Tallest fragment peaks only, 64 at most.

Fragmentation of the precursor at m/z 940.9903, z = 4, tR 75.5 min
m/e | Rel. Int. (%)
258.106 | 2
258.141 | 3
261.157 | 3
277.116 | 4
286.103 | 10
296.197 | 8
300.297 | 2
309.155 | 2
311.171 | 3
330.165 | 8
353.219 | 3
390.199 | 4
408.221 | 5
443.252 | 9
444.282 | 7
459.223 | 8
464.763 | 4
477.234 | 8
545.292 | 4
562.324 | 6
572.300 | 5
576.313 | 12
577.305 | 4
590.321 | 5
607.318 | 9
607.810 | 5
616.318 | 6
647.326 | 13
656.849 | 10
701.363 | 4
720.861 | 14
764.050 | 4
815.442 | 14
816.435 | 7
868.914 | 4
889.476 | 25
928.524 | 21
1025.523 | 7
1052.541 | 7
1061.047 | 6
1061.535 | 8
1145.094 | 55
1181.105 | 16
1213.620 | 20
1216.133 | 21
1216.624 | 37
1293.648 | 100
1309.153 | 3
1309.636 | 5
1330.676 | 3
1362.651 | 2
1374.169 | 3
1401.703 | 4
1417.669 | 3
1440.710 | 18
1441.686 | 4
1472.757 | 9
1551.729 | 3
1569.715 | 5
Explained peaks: 1145.094 y24²⁺, 1216.133 y26²⁺, 928.524 b10, 1213.620 b13-H2O, 815.442 b9, 576.313 b6, 656.849 b14-H2O²⁺, 607.318 b13-H2O²⁺, 1472.757 b16, 330.165 internal-ISE, 1025.523 y21²⁺, 1052.541 y22-NH3²⁺, 616.318 b13²⁺, 1061.047 y22²⁺, 607.810 b13-NH3²⁺, 408.221 b4, 464.763 b10²⁺, 701.363 b15²⁺, 868.914 y18²⁺, 1309.153 y28²⁺, 311.171 b3, 1330.676 b14, 353.219 internal-PAAI
Hits:
1) (pyro)-QAKPPAPAAISESVAAPAALLSADRGLNSGSEASATSSVK - 0.90
PTMs: cyclisation to pyroglutamate on the N-terminus
Calculated mass: 3759.9279 Da
Cleavages seen: 13 of 39
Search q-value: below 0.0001
Source protein: Anillin (Anln, Q8K298)
Residues: 103-142
Taxon: Mus musculus
Measured neutral mass: 3759.932 Da
Residues whose order the peaks leave open: Q1-K3, P5-A6, P7-A9, S11-E12, P17-A18, L20-S22, A23-K40

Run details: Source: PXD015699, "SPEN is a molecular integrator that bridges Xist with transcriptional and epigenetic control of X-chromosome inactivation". Material from Mus musculus was analysed. The sample: material: nuclear extract; extract: GFP-trap immunoprecipitate. The protein sample was treated with trypsin for digestion. Instrument: Q Exactive HF-X (fragmentation by HCD).